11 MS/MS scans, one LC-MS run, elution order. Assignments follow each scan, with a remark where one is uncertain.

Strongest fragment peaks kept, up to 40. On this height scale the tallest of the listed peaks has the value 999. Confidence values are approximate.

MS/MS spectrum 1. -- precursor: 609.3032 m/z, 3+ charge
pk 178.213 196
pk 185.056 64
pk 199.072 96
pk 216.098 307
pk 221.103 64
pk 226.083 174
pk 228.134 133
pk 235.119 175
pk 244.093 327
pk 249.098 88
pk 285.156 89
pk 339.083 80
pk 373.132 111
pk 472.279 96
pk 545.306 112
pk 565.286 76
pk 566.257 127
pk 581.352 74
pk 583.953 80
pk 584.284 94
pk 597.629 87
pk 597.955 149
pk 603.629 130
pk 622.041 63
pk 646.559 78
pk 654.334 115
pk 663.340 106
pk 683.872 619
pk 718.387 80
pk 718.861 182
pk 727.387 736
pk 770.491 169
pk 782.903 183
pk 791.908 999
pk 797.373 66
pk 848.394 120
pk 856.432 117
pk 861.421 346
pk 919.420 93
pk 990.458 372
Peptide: NEESPFSGRGHRPLDK 90%
Formula: C77H120N26O26 | Bond coverage: 5 of 15 | Observed mass: 1824.888 Da
Peaks accounted for: a2 at 216.098 | b2-H2O at 226.083 | b2 at 244.093 | b3 at 373.132 | y4 at 472.279 | p-NH3+++ at 603.629 | y12++ at 683.872 | y13-H2O++ at 718.387 | y13++ at 727.387 | y14-H2O++ at 782.903 | y14++ at 791.908 | y15++ at 856.432

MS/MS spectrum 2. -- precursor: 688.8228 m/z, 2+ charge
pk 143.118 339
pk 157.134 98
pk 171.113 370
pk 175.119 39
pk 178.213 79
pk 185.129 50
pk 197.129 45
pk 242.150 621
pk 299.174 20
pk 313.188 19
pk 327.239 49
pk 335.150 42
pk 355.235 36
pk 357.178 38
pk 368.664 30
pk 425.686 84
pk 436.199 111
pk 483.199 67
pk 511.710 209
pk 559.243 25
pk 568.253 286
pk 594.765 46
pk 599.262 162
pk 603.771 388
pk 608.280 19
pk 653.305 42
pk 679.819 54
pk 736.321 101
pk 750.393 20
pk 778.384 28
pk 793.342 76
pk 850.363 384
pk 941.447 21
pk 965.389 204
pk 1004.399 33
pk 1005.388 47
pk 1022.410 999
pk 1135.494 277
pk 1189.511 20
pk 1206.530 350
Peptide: AVALGDGGHYTC[Carbamidomethyl]R 99%
Formula: C57H89N19O19S | Bond coverage: 12 of 12 | Observed mass: 1375.631 Da
Peaks accounted for: a2 at 143.118 | internal AL-CO at 157.134 | b2 at 171.113 | y1 at 175.119 | internal AL at 185.129 | b3 at 242.150 | a4 at 327.239 | y2 at 335.150 | b4 at 355.235 | internal ALGD at 357.178 | y7++ at 425.686 | y3 at 436.199 | y8++ at 483.199 | y9++ at 511.710 | y10-H2O++ at 559.243 | y10++ at 568.253 | y11-H2O++ at 594.765 | y4 at 599.262 | y11++ at 603.771 | y12++ at 653.305 | p-H2O++ at 679.819 | y5 at 736.321 | a9 at 750.393 | b9 at 778.384 | y6 at 793.342 | y7 at 850.363 | b10 at 941.447 | y8 at 965.389 | y9-H2O at 1004.399 | y9-NH3 at 1005.388 | y9 at 1022.410 | y10 at 1135.494 | y11-NH3 at 1189.511 | y11 at 1206.530

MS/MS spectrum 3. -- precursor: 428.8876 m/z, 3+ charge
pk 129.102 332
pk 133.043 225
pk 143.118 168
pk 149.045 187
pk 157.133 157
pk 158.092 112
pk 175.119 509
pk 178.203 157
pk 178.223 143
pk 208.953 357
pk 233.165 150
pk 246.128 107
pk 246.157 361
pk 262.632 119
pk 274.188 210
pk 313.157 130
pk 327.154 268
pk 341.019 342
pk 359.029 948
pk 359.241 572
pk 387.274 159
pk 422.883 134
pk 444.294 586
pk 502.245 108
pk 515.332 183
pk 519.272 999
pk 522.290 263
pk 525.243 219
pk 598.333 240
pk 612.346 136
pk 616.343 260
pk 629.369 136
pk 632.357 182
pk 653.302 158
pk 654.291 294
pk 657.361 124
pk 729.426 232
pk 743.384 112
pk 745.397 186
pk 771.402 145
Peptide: QRQEE[Dehydrated]LC[Carbamidomethyl]LAR 60%; else QRQE[Dehydrated]ELC[Carbamidomethyl]LAR 30%
Positional isomers that this scan does not fully resolve.
Observed mass: 1283.641 Da
Peaks accounted for (first sequence): Imm-C(cam) at 133.043 | y1-NH3 at 158.092 | y1 at 175.119 | y2 at 246.157 | b4-H2O++ at 262.632 | b5++ at 327.154 | y3 at 359.241 | p-H2O+++ at 422.883 | y4-NH3 at 502.245 | y4 at 519.272 | b4-NH3 at 525.243 | y5 at 632.357 | b5 at 653.302 | y6 at 743.384

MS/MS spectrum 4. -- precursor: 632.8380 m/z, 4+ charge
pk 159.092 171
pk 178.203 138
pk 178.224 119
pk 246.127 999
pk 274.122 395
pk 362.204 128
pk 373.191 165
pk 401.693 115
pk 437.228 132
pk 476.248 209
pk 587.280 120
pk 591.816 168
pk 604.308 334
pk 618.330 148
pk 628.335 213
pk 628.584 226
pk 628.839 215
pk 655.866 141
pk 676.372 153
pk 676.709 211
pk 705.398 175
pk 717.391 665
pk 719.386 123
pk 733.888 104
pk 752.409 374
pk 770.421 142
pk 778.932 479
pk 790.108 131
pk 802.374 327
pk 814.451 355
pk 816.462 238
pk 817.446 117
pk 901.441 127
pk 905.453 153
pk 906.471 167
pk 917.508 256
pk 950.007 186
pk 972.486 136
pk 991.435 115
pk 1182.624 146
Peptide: C[Carbamidomethyl]LVEKGDVAFVKHQTVLQNTGGK 75%
Observed mass: 2527.323 Da
Peaks accounted for: a2 at 246.127 | b2 at 274.122 | y4 at 362.204 | b3 at 373.191 | b7++ at 401.693 | y5 at 476.248 | y6-NH3 at 587.280 | y11++ at 591.816 | y6 at 604.308 | p-H2O++++ at 628.335 | p-NH3++++ at 628.584 | p-NH3++++ isotope at 628.839 | y12++ at 655.866 | y19+++ at 676.372 | y19+++ isotope at 676.709 | y13++ at 705.398 | y7 at 717.391 | y20+++ at 719.386 | b13-NH3++ at 733.888 | y21+++ at 752.409 | y14-NH3++ at 770.421 | y14++ at 778.932 | y22+++ at 790.108 | b7 at 802.374 | y15++ at 814.451 | y8 at 816.462 | b8 at 901.441 | b16++ at 906.471 | y9 at 917.508 | y18++ at 950.007 | b9 at 972.486 | y11 at 1182.624

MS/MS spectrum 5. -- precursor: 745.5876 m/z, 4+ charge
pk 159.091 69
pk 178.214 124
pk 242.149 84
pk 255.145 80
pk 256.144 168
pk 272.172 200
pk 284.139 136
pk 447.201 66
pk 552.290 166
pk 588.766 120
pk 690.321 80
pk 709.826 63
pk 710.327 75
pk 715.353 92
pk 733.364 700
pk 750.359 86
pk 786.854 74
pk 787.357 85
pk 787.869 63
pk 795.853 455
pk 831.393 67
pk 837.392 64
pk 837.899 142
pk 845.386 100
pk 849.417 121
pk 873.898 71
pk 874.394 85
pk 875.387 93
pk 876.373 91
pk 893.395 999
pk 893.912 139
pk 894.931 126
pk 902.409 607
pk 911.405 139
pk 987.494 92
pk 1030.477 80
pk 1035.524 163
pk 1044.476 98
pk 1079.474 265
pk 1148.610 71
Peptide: unidentified
Observed mass: 2978.321 Da

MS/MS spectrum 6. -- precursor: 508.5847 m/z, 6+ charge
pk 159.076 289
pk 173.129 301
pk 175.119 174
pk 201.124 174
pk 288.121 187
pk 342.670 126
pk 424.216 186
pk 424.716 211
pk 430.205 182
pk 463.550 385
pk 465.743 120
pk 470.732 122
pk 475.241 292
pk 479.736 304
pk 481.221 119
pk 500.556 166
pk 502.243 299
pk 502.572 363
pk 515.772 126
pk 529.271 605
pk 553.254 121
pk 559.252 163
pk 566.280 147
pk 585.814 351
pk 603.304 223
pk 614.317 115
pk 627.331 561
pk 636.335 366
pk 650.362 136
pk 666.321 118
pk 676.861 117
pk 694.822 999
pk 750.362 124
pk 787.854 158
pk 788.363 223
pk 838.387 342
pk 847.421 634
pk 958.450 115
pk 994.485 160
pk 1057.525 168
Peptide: YKAEEHTVVLTVTGEPC[Carbamidomethyl]HFPFQYHR via the M+1 peak 99%
Formula: C139H201N37O39S | Bond coverage: 15 of 24 | Observed mass: 3045.465 Da (M+1 peak)
Peaks accounted for: internal TG at 159.076 | internal TV-CO at 173.129 | y1 at 175.119 | internal TV at 201.124 | internal TGE at 288.121 | y6++ at 424.216 | y6++ isotope at 424.716 | b7++ at 430.205 | y10+++ at 463.550 | b8-H2O++ at 470.732 | y3 at 475.241 | b8++ at 479.736 | b9++ at 529.271 | y13+++ at 559.252 | y8++ at 566.280 | b10++ at 585.814 | y4 at 603.304 | b11-H2O++ at 627.331 | b11++ at 636.335 | b12-H2O++ at 676.861 | y10++ at 694.822 | y5 at 750.362 | y12++ at 787.854 | y12++ isotope at 788.363 | y13++ at 838.387 | y6 at 847.421 | b8 at 958.450 | y7 at 994.485 | b9 at 1057.525

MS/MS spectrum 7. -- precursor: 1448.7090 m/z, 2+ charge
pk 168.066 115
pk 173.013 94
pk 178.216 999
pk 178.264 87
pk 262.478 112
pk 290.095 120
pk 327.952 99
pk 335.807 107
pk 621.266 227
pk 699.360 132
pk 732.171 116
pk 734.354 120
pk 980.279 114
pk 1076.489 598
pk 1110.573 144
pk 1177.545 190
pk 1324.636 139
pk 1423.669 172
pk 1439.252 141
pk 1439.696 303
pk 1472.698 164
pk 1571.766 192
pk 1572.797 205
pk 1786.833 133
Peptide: EVKVENPKADAGAYVFTPNMIC[Carbamidomethyl]AGGEK via the M+1 peak 90%
Formula: C126H199N33O41S2 | Bond coverage: 7 of 26 | Observed mass: 2895.403 Da (M+1 peak)
Peaks accounted for: y6 at 621.266 | b6 at 699.360 | y7 at 734.354 | y10 at 1076.489 | b10 at 1110.573 | y11 at 1177.545 | y13 at 1423.669 | p-NH3++ at 1439.696

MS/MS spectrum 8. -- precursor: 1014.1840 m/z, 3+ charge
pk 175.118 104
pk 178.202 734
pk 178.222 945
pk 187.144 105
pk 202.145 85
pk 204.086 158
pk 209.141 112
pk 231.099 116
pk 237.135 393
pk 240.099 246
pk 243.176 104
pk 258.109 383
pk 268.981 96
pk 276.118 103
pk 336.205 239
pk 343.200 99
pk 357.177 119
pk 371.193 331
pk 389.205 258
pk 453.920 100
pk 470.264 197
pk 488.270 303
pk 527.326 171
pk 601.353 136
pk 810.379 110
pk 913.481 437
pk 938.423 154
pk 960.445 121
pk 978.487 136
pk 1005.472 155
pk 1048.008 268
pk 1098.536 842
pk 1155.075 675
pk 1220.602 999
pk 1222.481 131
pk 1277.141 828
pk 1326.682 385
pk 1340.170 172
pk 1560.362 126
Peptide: STSIVIMLTD[Dehydrated]GDANVGESRPEKIQENVR 20%; else STSIVIMLTDGD[Dehydrated]ANVGESRPEKIQENVR 20%
Positional isomers that this scan does not fully resolve.
Observed mass: 3039.530 Da
Peaks accounted for (first sequence): y1 at 175.118 | b3-H2O at 258.109 | b3 at 276.118 | b4-H2O at 371.193 | b4 at 389.205 | b5-H2O at 470.264 | b5 at 488.270 | b6 at 601.353 | y16++ at 913.481 | y19++ at 1048.008 | y20++ at 1098.536 | y21++ at 1155.075 | y22++ at 1220.602 | y23++ at 1277.141 | y24++ at 1326.682

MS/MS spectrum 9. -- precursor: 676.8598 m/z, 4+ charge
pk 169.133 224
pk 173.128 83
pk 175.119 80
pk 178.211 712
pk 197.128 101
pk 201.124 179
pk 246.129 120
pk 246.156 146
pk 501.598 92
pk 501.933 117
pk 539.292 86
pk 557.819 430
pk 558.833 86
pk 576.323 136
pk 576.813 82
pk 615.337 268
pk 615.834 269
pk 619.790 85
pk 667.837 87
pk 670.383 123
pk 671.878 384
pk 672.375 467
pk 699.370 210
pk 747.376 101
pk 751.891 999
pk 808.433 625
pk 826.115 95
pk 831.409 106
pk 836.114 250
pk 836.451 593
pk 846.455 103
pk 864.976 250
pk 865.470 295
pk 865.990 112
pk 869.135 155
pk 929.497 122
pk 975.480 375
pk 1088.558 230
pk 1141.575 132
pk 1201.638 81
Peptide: DLKLNDFELLC[Carbamidomethyl]LDGTRKPVTEAR via the M+1 peak 99%
Formula: C117H195N33O38S | Bond coverage: 11 of 22 | Observed mass: 2703.410 Da (M+1 peak)
Peaks accounted for: internal PV-CO at 169.133 | y1 at 175.119 | internal PV at 197.128 | a2 at 201.124 | y2 at 246.156 | y13+++ at 501.598 | y13+++ isotope at 501.933 | y14+++ at 539.292 | y10++ at 557.819 | y11++ at 615.337 | y11++ isotope at 615.834 | y12++ at 671.878 | y6 at 672.375 | b6 at 699.370 | y13++ at 751.891 | y14++ at 808.433 | y15++ at 864.976 | y15++ isotope at 865.470 | y16++ at 929.497 | b8 at 975.480 | b9 at 1088.558 | b10 at 1201.638

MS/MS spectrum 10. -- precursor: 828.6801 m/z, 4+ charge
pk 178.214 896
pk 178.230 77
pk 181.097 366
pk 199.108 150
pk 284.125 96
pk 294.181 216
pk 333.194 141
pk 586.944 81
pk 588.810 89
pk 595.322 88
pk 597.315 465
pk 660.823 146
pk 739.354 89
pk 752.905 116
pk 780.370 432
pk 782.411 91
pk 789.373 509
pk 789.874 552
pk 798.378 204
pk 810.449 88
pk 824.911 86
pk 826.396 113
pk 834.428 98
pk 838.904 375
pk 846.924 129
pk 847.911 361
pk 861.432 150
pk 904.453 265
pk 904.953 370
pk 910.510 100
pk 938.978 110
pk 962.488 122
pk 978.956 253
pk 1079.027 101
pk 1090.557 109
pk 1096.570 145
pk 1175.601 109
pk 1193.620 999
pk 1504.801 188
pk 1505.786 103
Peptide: PYSIHAHGVQTESSTVIPTLPGETLTYVWK 90%
Formula: C152H231N37O46 | Bond coverage: 11 of 29 | Observed mass: 3310.691 Da
Peaks accounted for: internal PT-H2O at 181.097 | internal PT at 199.108 | internal PGE at 284.125 | y2 at 333.194 | y10-NH3++ at 588.810 | y4 at 595.322 | y10++ at 597.315 | b12++ at 660.823 | y13++ at 752.905 | b15-H2O++ at 789.373 | b15-NH3++ at 789.874 | b15++ at 798.378 | b16-H2O++ at 838.904 | b16++ at 847.911 | b17++ at 904.453 | b17++ isotope at 904.953 | y7 at 910.510 | b9 at 962.488 | b10 at 1090.557 | y9 at 1096.570 | y21++ at 1175.601 | y10 at 1193.620 | y13 at 1504.801

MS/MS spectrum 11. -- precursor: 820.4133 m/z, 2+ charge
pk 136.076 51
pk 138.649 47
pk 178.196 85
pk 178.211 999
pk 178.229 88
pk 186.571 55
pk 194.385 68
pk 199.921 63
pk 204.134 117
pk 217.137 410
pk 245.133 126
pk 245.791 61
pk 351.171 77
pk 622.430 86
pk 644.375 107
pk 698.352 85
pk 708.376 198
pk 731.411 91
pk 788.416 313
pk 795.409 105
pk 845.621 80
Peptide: MIEQNTKSPLFM[Oxidation]GK 90%
Formula: C71H118N18O22S2 | Bond coverage: 5 of 13 | Observed mass: 1638.812 Da
Peaks accounted for: y2 at 204.134 | a2 at 217.137 | b2 at 245.133 | y3 at 351.171 | y6-CH4SO at 644.375 | y12++ at 698.352 | y6 at 708.376 | y7-CH4SO at 731.411 | p-CH4SO++ at 788.416 | y7 at 795.409

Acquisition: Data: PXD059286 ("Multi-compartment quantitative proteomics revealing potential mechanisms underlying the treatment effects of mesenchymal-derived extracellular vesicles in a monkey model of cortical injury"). The sample under study is from Macaca mulatta. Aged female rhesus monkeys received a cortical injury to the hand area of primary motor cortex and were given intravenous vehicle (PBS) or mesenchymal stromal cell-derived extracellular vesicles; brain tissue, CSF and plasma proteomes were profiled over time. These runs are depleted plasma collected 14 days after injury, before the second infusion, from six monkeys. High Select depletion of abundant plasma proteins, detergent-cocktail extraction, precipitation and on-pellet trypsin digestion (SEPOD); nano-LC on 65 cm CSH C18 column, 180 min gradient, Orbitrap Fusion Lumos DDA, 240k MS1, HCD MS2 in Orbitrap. Experimental condition: material: depleted plasma; health: cortical injury of primary motor cortex; time: 14 days after injury (before second infusion). Proteolysis was carried out with trypsin. MS instrument: Orbitrap Fusion Lumos | fragmentation: HCD.